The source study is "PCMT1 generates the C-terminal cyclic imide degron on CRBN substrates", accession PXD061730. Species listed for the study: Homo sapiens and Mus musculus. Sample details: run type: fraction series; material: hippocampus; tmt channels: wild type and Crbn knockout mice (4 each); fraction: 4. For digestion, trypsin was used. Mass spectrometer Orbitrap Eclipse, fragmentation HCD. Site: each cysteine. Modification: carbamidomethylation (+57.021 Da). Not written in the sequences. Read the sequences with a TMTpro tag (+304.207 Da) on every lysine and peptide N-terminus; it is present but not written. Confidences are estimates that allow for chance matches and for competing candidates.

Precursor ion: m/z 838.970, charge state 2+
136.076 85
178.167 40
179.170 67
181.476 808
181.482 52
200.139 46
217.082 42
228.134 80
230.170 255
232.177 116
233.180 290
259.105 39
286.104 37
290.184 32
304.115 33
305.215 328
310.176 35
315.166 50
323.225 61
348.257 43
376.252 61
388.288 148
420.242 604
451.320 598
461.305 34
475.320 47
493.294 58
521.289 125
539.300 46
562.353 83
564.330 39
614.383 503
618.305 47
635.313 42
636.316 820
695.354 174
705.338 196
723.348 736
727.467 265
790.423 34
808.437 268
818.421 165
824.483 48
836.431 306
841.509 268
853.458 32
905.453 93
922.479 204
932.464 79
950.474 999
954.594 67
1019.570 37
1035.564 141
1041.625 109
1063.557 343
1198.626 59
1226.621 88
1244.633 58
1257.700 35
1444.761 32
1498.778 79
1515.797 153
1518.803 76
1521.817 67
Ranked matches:
- DTDSINLYK [0.99]
PTMs: only the fixed ones; Calculated mass: 1675.9278 Da; Intensity explained: 73%; Cleavages seen: 8 of 8; Observed mass: 1675.925 Da; Order taken from the database: none
Peak assignments: 950.47 = b6, 636.32 = b3, 723.35 = b4, 420.24 = b1, 451.32 = y1, 614.38 = y2, 1063.56 = b7, 305.22 = whole tag, 836.43 = b5, 808.44 = a5, 841.51 = y4, 727.47 = y3, 922.48 = a6, 705.34 = b4-H2O, 695.35 = a4, 818.42 = b5-H2O, 1035.56 = a7, 521.29 = b2, 1041.63 = y6, 1226.62 = b8, 136.08 = Y immonium, 228.13 = int IN, 932.46 = b6-H2O, 954.59 = y5, 1198.63 = a8, 493.29 = a2, 315.17 = int SIN, 824.48 = y4-NH3, 618.31 = b3-H2O, 200.14 = int IN-CO, 217.08 = int TD, 286.10 = int TDS-H2O, 1257.70 = y8, 304.12 = int TDS